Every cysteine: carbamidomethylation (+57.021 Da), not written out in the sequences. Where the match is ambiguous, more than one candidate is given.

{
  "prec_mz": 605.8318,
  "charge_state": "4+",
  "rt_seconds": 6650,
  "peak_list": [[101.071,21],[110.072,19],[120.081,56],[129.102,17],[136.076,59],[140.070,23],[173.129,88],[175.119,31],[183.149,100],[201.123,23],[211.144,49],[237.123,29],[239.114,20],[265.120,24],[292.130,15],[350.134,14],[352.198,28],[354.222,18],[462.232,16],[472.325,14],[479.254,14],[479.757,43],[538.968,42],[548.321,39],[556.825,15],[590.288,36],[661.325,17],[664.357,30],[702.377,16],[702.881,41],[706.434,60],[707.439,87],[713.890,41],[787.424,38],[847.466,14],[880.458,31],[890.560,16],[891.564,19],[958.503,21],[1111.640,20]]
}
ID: HTIPVLGEFVSRPVNIAQATDR (very high)
Modifications: none; Elemental formula: C107H174N32O32; Calculated monoisotopic mass: 2419.2972 Da; Bond coverage: 11 of 21; Protein match: Unconventional myosin-VIIb (Myo7b, Q99MZ6); Residues: 373-394
Fragment matches:
  101.071 Q immonium
  110.072 H immonium
  120.081 F immonium
  175.119 y1+
  239.114 b2+
  352.198 b3+
  462.232 y4+
  548.321 b5+
  590.288 y5+
  661.325 y6+
  664.357 y12++
  713.890 y13++
  787.424 y14++
  847.466 b8+
  880.458 y16++

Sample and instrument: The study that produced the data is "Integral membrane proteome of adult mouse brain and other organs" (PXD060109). Source organism: Mus musculus. Sample conditions: genotype: wild type; material: kidney; extract: integral membrane fraction (carbonate-extracted); time: adult. Digest: trypsin.